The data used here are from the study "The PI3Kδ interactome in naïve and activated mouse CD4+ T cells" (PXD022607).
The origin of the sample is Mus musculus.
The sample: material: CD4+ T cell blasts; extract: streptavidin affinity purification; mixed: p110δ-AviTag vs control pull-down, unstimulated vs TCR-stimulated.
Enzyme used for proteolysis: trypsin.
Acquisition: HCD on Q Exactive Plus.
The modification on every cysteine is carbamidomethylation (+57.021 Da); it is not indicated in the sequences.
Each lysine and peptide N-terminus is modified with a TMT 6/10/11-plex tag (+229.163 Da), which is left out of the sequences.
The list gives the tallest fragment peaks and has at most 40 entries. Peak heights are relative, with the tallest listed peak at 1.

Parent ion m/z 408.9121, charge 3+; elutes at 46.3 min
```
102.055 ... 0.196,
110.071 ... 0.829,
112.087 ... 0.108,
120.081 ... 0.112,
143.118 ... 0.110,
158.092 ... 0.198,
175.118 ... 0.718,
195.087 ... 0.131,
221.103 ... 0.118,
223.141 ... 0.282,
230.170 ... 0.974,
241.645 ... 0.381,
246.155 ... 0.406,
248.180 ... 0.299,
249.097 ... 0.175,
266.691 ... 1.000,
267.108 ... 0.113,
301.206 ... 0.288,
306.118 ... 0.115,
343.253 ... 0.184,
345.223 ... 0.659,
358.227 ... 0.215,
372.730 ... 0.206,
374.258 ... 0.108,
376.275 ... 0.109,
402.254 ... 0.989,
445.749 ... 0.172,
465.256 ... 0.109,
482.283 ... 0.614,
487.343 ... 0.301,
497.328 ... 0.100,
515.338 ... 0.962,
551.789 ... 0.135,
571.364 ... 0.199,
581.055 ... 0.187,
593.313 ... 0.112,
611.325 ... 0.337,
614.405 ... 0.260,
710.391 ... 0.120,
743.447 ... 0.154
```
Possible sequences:
#1 ATLVEHGIR (almost certain)
PTMs: only the fixed ones | Theoretical neutral mass: 1223.7189 Da | Mass error: -3.6 ppm | Matched intensity: 70% | Bonds covered: 7 of 8 | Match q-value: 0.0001 | Source protein: Acetyl-CoA carboxylase 1 (Acaca, Q5SWU9) | Protein positions: 1316-1324 | Observed mass: 1223.714 Da | Stretches of unproven order: G7-I8
Assignments:
```
102.055 ... 0.196 (E immonium),
110.071 ... 0.829 (H immonium),
112.087 ... 0.108 (R-NH3 immonium),
120.081 ... 0.112 (none),
143.118 ... 0.110 (none),
158.092 ... 0.198 (y1-NH3),
175.118 ... 0.718 (y1),
195.087 ... 0.131 (int. HG),
221.103 ... 0.118 (none),
223.141 ... 0.282 (none),
230.170 ... 0.974 (cleaved tag),
241.645 ... 0.381 (y4^2),
246.155 ... 0.406 (none),
248.180 ... 0.299 (none),
249.097 ... 0.175 (int. EH-H2O),
266.691 ... 1.000 (none),
267.108 ... 0.113 (int. EH),
301.206 ... 0.288 (b1),
306.118 ... 0.115 (none),
343.253 ... 0.184 (none),
345.223 ... 0.659 (y3),
358.227 ... 0.215 (none),
372.730 ... 0.206 (none),
374.258 ... 0.108 (a2),
376.275 ... 0.109 (none),
402.254 ... 0.989 (b2),
445.749 ... 0.172 (none),
465.256 ... 0.109 (y4-NH3),
482.283 ... 0.614 (y4),
487.343 ... 0.301 (a3),
497.328 ... 0.100 (b3-H2O),
515.338 ... 0.962 (b3),
551.789 ... 0.135 (none),
571.364 ... 0.199 (none),
581.055 ... 0.187 (none),
593.313 ... 0.112 (y5-H2O),
611.325 ... 0.337 (y5),
614.405 ... 0.260 (b4),
710.391 ... 0.120 (y6),
743.447 ... 0.154 (b5)
```